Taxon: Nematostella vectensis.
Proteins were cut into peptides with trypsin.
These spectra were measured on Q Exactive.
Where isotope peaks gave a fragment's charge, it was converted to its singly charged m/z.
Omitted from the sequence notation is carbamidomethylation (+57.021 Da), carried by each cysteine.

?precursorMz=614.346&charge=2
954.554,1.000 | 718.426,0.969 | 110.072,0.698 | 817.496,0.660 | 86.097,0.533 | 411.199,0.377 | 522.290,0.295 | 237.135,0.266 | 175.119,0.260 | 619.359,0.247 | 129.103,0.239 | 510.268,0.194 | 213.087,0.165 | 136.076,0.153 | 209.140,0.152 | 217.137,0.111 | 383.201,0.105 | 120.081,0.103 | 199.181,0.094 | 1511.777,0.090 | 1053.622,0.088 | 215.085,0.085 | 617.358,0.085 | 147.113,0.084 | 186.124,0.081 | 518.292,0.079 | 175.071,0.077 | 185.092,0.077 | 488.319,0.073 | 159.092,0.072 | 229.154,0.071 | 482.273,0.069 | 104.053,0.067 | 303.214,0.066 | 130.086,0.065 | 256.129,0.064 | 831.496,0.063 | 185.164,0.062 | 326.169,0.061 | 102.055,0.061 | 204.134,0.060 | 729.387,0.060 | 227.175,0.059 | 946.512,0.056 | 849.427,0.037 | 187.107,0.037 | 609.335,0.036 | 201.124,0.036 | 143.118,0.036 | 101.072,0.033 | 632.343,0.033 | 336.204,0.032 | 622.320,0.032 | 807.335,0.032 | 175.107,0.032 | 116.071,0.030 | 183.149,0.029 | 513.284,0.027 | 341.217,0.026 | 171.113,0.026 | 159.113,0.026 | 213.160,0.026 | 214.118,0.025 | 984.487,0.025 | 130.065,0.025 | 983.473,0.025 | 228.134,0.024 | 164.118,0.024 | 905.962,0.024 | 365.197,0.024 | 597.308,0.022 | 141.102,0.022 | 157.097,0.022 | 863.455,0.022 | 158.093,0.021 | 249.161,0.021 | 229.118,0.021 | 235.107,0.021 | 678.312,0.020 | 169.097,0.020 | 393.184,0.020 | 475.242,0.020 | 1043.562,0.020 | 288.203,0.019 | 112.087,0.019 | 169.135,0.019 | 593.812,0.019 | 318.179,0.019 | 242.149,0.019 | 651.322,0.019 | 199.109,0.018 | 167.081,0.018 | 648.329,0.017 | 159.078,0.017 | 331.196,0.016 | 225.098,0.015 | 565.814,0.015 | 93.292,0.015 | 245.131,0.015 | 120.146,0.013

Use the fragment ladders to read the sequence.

Precursor m/z 614.346, charge 2+, neutral mass 1226.677 Da.

The y series goes from the C-terminus, and its starting value is water plus a proton (19.018):
y1 175.119: +156.101 = R
y2 288.203: +113.084 = L/I
y4 488.319: +200.116 = a gap that may be L/I + S, or T + V (this step gives no order)
y5 619.359: +131.040 = M
y6 718.426: +99.067 = V
y7 817.496: +99.070 = V
y8 954.554: +137.058 = H
y9 1053.622: +99.068 = V
From the end of the y ladder to the whole peptide (MH+): 174.06 = tentatively S + S

b ladder, starting at 1.007 for a proton, read from the N-terminus:
b2 175.071: +174.064 = tentatively S + S
b4 411.199: +236.128 = a gap that may be H + V (this step gives no order)
b5 510.268: +99.069 = V
b6 609.335: +99.067 = V

So far the sequence reads [gap 174.064]VHVVM[gap 200.116]LR, with masses in place of the unread parts. L stands for leucine or isoleucine, which have the same mass.

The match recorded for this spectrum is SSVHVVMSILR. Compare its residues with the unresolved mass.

- SS: calculated 174.064, observed 174.064
- SI: calculated 200.116, observed 200.116
Total: 1226.681 Da calculated, 1226.677 Da from the precursor.

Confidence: firm
Matched peaks: L/I immonium 86.097, M immonium 104.053, H immonium 110.072, R-17 immonium 112.087, y(1)-17 158.093, internal-SV-28 159.113, internal-SV-18 169.097, b(2) 175.071, y(1) 175.119, internal-SV 187.107, internal-IL-28 199.181, internal-SI 201.124, internal-VH-28 209.140, internal-IL 227.175, internal-VH 237.135, b(3)-18 256.129, y(2) 288.203, internal-VHV 336.204, a(4) 383.201, b(4)-18 393.184, b(4) 411.199, a(5) 482.273, y(4) 488.319, b(5) 510.268, b(6) 609.335, y(5) 619.359, y(6) 718.426, y(7) 817.496, y(8) 954.554, y(9) 1053.622